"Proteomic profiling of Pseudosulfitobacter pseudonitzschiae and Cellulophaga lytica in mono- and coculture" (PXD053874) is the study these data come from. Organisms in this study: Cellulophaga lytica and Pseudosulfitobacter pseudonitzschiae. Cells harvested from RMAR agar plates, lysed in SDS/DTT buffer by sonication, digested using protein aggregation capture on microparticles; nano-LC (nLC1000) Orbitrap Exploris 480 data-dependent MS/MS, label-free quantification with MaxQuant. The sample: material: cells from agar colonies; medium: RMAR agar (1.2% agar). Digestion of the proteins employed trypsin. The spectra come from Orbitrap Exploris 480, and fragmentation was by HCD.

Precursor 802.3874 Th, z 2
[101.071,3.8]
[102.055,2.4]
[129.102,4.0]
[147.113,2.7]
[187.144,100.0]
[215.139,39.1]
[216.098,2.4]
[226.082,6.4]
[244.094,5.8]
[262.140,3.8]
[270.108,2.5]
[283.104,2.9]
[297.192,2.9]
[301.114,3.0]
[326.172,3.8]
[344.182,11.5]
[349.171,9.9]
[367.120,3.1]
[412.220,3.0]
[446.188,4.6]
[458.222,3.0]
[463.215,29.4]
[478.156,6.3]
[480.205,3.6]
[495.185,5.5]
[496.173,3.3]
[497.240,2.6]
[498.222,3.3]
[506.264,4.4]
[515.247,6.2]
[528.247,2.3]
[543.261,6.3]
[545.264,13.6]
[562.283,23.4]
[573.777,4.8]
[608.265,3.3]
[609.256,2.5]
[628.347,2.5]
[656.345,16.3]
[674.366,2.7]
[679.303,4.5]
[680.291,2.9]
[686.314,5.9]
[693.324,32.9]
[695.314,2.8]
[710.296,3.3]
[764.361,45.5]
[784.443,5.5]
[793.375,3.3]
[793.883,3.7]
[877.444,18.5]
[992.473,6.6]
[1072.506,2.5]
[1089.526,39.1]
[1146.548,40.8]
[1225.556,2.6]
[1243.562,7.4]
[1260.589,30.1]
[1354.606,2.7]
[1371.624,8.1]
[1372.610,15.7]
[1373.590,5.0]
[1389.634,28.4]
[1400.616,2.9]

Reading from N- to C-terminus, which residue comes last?
K, lysine.

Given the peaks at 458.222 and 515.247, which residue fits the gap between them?
Here the gap is 57.025, a match for glycine (G) with its residue mass of 57.021.

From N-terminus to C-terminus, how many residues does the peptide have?
15 residues in total.

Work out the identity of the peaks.
147.113 [y1] | 262.140 [y2] | 349.171 [y3] | 463.215 [y4] | 562.283 [y5] | 693.324 [y6] | 764.361 [y7] | 877.444 [y8] | 992.473 [y9] | 1089.526 [y10] | 545.264 [y10++] | 1146.548 [y11] | 573.777 [y11++] | 1260.589 [y12] | 1389.634 [y13] | 695.314 [y13++] | 215.139 [b2] | 344.182 [b3] | 458.222 [b4] | 515.247 [b5] | 129.102 [y1-H2O] | 446.188 [y4-NH3] | 1072.506 [y10-NH3] | 1243.562 [y12-NH3] | 1371.624 [y13-H2O] | 1372.610 [y13-NH3] | 686.314 [y13-H2O++] | 326.172 [b3-H2O] | 497.240 [b5-H2O] | 498.222 [b5-NH3] | 710.296 [b7-NH3] | 187.144 [a2] | 793.375 [parent-H2O++] | 216.098 [internal EN-CO] | 226.082 [internal EN-H2O] | 244.094 [internal EN] | 270.108 [internal GPD] | 283.104 [internal ENG-H2O] | 301.114 [internal ENG] | 528.247 [internal PDLAM] | 102.055 [immonium E] | 793.883 [parent-H2O++ isotope]

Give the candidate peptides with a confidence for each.
TIENGPDLAMVNSDK
Reliability: 0.99
Alternative assignments: none found